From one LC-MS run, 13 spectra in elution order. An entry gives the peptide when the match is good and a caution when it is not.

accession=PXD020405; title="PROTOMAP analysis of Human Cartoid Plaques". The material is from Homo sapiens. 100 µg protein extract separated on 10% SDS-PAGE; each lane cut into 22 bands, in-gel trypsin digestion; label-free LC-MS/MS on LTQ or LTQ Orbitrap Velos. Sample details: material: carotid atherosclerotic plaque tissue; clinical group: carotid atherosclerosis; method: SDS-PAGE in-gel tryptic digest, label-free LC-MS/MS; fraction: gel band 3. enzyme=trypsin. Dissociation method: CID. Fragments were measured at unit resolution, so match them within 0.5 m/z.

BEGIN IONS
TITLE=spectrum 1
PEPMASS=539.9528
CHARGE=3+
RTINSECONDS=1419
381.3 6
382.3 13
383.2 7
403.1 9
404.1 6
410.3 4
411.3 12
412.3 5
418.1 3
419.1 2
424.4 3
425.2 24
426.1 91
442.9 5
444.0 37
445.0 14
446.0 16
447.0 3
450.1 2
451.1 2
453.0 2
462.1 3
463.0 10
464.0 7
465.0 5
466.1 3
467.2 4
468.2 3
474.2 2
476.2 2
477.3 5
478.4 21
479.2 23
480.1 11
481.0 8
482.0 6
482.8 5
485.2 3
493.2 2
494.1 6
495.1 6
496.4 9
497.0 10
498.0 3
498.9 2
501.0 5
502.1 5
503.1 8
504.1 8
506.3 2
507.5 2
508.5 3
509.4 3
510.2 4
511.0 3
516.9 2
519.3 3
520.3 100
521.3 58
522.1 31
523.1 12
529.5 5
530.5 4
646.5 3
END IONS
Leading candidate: no reliable match

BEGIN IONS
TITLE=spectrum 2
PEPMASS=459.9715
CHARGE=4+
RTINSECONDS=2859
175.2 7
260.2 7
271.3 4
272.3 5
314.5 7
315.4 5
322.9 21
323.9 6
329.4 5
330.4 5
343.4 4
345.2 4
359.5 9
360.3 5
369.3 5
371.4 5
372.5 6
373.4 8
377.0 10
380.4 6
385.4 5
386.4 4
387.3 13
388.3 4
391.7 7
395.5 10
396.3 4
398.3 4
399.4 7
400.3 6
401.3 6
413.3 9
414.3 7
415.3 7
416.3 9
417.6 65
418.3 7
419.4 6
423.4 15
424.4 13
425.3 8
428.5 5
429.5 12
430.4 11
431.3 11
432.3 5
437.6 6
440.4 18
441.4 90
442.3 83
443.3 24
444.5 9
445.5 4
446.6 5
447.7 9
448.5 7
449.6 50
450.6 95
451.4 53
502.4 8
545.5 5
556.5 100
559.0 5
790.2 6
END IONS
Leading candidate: no reliable match

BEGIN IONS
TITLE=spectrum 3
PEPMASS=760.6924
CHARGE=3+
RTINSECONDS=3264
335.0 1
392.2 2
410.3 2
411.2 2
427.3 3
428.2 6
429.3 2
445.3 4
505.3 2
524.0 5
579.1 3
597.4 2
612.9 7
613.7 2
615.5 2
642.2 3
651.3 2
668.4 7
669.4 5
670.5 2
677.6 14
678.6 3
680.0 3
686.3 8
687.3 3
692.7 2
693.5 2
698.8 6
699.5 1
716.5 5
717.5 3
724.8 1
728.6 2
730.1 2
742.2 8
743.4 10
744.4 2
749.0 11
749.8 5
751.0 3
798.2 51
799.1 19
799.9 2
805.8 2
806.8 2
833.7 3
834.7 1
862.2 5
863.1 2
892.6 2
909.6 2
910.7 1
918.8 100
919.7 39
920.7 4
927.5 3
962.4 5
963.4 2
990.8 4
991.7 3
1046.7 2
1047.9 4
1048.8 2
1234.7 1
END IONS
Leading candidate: GENGSP(ox)GAP(ox)GAP(ox)GHPGPP(ox)GPVGPAGK
Conf.: 60%
Alternative assignments: GENGSP(ox)GAP(ox)GAP(ox)GHP(ox)GPPGPVGPAGK, probability 5%; other, probability 35%
Same sequence; the site is what is uncertain.
Assignments for the leading candidate: y21++ (918.8) | y18++ (798.2) | y15++ (677.6) | b17++ (743.4) | b8 (686.3) | b5-NH3 (428.2) | y12++ (524.0) | y20++ (862.2) | b5 (445.3) | b8 isotope (687.3) | b11 (927.5)

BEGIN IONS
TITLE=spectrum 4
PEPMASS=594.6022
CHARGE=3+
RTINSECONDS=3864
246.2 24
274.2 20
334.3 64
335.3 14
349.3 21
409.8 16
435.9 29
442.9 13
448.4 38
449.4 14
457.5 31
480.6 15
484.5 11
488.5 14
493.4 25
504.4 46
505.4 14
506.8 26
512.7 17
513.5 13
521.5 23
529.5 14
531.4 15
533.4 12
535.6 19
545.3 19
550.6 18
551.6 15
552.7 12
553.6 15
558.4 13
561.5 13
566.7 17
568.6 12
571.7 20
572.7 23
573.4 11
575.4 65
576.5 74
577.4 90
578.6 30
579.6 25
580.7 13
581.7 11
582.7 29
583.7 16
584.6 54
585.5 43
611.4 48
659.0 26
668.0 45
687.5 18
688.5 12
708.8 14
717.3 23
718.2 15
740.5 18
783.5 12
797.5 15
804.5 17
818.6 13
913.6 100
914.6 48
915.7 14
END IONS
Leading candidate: LHQM(ox)SVADSGEYVC(pam)R
Conf.: 70%
Alternative assignments: other, probability 30%
Assignments: b11-H2O++ (577.4) | y4 (611.4) | b12++ (668.0) | y3 (448.4) | b9++ (493.4) | b13++ (717.3) | y2 (349.3) | y5 (740.5) | b14++ (804.5) | y6 (797.5) | y3 isotope (449.4) | y7++ (442.9) | b7 (783.5)

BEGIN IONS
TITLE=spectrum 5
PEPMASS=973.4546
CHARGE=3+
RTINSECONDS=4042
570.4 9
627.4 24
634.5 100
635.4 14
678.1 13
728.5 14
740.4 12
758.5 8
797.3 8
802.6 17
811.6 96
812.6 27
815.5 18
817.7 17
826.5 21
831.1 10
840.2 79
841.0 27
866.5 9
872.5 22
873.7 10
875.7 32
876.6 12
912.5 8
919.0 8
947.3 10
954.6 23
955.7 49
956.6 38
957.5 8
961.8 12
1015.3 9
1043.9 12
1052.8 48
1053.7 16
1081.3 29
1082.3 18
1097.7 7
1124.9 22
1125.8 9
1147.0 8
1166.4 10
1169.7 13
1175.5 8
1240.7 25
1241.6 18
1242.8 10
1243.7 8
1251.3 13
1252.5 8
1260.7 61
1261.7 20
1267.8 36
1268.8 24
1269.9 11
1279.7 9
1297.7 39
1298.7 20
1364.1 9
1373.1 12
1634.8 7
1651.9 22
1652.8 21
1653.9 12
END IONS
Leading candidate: GPTGSP(ox)GTSGPP(ox)GSAGPP(ox)GSP(ox)GPQGSTGPQGIR
Conf.: 60%
Alternative assignments: other, probability 40%
Assignments: y13++ (634.5) | y17++ (811.6) | y18++ (840.2) | y23++ or b25++ (1052.8) | b16 (1297.7) | y13 (1267.8) | y19++ (875.7) | y24++ (1081.3) | b15 (1240.7) | y13 isotope (1268.8) | y6 (627.4) | y9 (872.5) | y25++ (1124.9) | b20 (1651.9) | b20++ (826.5) | b20 isotope (1652.8) | b16 isotope (1298.7) | y8 or b10 (815.5) | b15 isotope (1241.6) | b20-H2O++ (817.7) | y7 (728.5) | y14++ (678.1) | b14 (1169.7) | b9-H2O (740.4) | b32++ (1373.1) | b28-H2O++ or y26-H2O++ (1166.4) | y9 isotope (873.7) | y5 or b7 (570.4) | b24-H2O++ (1015.3) | y26++ or b28++ (1175.5) | y20++ (919.0) | b11 (912.5) | b27++ (1147.0) | b9 (758.5) | y11 (1097.7)

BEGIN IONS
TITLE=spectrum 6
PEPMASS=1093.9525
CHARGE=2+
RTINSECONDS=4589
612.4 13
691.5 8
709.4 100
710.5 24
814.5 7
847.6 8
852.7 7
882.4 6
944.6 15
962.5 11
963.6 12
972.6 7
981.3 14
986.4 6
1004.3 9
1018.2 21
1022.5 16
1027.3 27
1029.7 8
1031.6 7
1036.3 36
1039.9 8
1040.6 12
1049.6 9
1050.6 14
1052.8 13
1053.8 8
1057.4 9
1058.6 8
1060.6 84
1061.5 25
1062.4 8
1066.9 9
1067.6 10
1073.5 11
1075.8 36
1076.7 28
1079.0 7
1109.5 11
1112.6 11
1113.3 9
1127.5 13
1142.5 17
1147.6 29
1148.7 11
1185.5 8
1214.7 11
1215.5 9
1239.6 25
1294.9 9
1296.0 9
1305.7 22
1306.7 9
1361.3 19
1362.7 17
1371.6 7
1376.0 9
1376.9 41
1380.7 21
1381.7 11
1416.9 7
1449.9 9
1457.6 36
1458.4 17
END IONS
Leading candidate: EAFEEM(ox)EGTSPSS(ph)PPPSGVR
Conf.: 75%
Alternative assignments: EAFEEM(ox)EGTSPS(ph)SPPPSGVR, probability 15%
Same sequence; the site is what is uncertain.
Assignments for the leading candidate: y7 (709.4) | y10 (1060.6) | y11 (1147.6) | y10 isotope (1061.5) | y7 isotope (710.5) | y13 (1305.7) | b13-H3PO4 (1380.7) | b9-H2O (1022.5) | y6 (612.4) | b10 (1127.5) | b9 (1040.6) | y9 (963.6) | b13-H3PO4 isotope (1381.7) | b10-H2O (1109.5) | y11 isotope (1148.7) | y10-H3PO4 (962.5) | y13 isotope (1306.7) | y11-H3PO4 (1049.6) | y19++ (1029.7) | y7-H2O (691.5) | b7 (882.4)

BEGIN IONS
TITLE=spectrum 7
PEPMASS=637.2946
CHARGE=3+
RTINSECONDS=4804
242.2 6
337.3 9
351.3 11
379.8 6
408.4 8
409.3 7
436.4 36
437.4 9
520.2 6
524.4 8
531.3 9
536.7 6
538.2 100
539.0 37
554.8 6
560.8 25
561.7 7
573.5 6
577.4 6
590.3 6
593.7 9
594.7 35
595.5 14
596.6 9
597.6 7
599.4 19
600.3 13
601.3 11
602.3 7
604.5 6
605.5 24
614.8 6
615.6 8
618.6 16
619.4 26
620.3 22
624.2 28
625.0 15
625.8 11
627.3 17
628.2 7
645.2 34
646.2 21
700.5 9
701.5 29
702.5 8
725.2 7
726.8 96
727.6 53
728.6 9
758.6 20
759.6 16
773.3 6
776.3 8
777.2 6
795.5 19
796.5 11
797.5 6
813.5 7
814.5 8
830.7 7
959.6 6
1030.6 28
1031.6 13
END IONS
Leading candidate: no confident match

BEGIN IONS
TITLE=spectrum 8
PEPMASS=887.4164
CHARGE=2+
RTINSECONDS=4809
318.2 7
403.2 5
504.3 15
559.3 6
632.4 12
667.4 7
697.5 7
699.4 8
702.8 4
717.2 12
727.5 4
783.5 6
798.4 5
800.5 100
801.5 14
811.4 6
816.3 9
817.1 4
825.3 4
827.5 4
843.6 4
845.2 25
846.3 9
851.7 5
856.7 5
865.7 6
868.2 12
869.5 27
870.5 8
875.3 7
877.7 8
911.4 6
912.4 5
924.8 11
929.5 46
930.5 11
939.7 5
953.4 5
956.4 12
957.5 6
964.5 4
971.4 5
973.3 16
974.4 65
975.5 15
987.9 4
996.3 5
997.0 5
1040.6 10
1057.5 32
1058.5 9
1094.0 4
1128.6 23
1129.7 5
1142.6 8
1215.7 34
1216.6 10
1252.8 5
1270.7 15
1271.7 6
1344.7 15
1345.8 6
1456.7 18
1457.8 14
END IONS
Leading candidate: AAC(pam)LESAQEPAGAWGNK
Conf.: 75%
Alternative assignments: other, probability 25%
Assignments: y8 (800.5) | b9 (974.4) | y9 (929.5) | y12 (1215.7) | y10 (1057.5) | y11 (1128.6) | b14 (1456.7) | y4 (504.3) | b9 isotope (975.5) | y13 (1344.7) | b13 (1270.7) | y8 isotope (801.5) | y6 (632.4) | b9-H2O (956.4) | y9 isotope (930.5) | y12 isotope (1216.6) | y10-NH3 (1040.6) | y10 isotope (1058.5) | y15++ (816.3) | b7-H2O (699.4) | b11 (1142.6) | y3 (318.2) | y13 isotope (1345.8) | y9-H2O (911.4) | b13 isotope (1271.7) | b5 (559.3) | y11 isotope (1129.7) | b8-H2O (827.5)

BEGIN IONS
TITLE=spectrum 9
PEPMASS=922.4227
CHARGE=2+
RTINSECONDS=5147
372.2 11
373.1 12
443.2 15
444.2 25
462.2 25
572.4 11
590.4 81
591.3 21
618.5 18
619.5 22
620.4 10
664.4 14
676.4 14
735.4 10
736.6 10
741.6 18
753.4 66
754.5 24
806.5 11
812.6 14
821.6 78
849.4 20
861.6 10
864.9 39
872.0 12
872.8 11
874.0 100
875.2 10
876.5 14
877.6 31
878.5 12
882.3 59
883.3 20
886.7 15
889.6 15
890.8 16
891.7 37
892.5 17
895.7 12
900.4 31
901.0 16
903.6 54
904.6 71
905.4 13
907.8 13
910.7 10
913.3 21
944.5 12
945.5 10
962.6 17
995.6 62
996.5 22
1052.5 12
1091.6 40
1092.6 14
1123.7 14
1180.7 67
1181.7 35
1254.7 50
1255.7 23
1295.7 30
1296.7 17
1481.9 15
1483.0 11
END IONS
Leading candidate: TTC(cam)WDGKLEYPTC(pam)AK
Conf.: 70%
Alternative assignments: other, probability 30%
Assignments: y5 (590.4) | y13++ (821.6) | y10 (1180.7) | y6 (753.4) | y8 (995.6) | y7 (882.3) | b10 (1254.7) | b9 (1091.6) | y10 isotope (1181.7) | y11 (1295.7) | y6 isotope (754.5) | b10 isotope (1255.7) | y8 isotope (996.5) | y5 isotope (591.3) | y7 isotope (883.3) | b7 (849.4) | y12++ (741.6) | y11 isotope (1296.7) | b8 (962.6) | y12 (1481.9) | b11++ (676.4) | y9 (1123.7) | b9 isotope (1092.6) | b5 (664.4) | b8-H2O (944.5) | y14++ (872.0) | y12 isotope (1483.0) | y5-H2O (572.4) | y6-H2O (735.4)

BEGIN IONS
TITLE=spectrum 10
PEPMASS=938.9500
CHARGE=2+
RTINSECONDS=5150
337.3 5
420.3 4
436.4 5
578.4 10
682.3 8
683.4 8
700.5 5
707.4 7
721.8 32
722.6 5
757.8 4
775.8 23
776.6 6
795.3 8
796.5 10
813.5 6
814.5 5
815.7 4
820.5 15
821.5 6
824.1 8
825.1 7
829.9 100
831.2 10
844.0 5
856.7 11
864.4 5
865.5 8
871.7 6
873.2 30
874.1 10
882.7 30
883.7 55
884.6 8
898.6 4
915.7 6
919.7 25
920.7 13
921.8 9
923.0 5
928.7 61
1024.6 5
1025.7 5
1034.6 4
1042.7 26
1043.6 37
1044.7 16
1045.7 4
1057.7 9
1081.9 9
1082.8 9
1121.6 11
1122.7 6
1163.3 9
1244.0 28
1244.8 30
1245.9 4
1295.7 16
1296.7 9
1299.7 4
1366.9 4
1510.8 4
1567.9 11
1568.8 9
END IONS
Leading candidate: unknown

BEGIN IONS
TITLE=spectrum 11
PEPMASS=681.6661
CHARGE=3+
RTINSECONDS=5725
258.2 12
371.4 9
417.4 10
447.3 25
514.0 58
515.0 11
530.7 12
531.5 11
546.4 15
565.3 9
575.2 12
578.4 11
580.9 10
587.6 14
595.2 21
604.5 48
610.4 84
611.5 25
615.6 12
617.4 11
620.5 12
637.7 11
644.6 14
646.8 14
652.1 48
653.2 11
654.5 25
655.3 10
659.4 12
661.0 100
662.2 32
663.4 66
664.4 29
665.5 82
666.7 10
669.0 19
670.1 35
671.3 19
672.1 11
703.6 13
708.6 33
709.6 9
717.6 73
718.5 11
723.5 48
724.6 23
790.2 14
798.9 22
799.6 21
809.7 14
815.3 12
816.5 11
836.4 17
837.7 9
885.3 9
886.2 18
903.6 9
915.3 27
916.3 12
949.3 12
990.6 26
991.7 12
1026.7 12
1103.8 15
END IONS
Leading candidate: ITFRPDSADGM(ox)LLYN(deam)GQK
Conf.: 90%
Alternative assignments: ITFRPDSADGM(ox)LLYNGQ(deam)K, probability 5%
Same sequence; the site is what is uncertain.
Assignments for the leading candidate: b12++ (661.0) | y5 (610.4) | b13++ (717.6) | y6 (723.5) | b11++ (604.5) | b12-H2O++ (652.1) | b13-H2O++ (708.6) | y16++ (915.3) | y4 (447.3) | y5 isotope (611.5) | y6 isotope (724.6) | b14++ (798.9) | y7 (836.4) | b5 (615.6) | b17++ (949.3) | y10++ (578.4) | b16++ (885.3)

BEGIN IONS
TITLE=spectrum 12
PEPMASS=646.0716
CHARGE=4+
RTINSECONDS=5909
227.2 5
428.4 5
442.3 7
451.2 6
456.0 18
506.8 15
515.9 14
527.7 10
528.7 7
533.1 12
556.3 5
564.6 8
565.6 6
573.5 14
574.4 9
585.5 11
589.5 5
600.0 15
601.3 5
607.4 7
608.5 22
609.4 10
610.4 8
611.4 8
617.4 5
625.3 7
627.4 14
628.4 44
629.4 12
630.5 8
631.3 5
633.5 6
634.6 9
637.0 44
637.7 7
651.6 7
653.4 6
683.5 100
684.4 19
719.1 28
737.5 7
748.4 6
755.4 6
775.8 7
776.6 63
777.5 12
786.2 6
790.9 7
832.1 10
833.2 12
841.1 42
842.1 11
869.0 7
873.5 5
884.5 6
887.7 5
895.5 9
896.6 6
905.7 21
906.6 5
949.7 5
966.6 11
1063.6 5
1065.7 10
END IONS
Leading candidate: QKPDGVFQ(deam)EDAPVIHQEM(ox)IGGLR
Conf.: 95%
Assignments: y12++ (683.5) | y14++ (776.6) | y15++ (841.1) | y13++ (719.1) | y16++ (905.7) | y12+++ (456.0) | b11-H2O++ (600.0) | b10++ (573.5) | b9++ (515.9) | y10++ (585.5) | b15++ or y15-H2O++ (832.1) | y11++ or b17-H2O+++ (634.6) | b6 (625.3) | b8-NH3 (884.5)

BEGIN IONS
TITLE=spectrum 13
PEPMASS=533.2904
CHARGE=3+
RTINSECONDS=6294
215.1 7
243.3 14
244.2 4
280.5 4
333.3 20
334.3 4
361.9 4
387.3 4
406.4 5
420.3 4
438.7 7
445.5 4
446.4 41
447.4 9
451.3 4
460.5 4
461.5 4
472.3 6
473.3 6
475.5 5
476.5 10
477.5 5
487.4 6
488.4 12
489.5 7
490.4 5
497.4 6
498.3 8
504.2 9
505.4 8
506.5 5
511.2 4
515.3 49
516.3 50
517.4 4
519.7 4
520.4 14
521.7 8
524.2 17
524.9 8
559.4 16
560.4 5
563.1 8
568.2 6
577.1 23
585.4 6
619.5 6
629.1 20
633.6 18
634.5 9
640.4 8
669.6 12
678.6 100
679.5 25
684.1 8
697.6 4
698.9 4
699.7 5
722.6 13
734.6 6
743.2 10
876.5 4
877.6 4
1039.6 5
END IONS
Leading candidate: LEVN(deam)KYQYLLTGR
Conf.: 90%
Alternative assignments: LEVNKYQ(deam)YLLTGR, probability 5%
Same sequence; the site is what is uncertain.
Assignments for the leading candidate: y11++ (678.6) | y4 (446.4) | b9++ (577.1) | y3 (333.3) | y10++ (629.1) | b10++ (633.6) | y5 (559.4) | b8++ (520.4) | b2 (243.3) | y6 (722.6) | y11-H2O++ (669.6) | y12++ (743.2) | y4 isotope (447.4) | b11++ (684.1) | b5 (585.4) | y5 isotope (560.4) | b8 (1039.6) | b7 (876.5) | y6++ (361.9)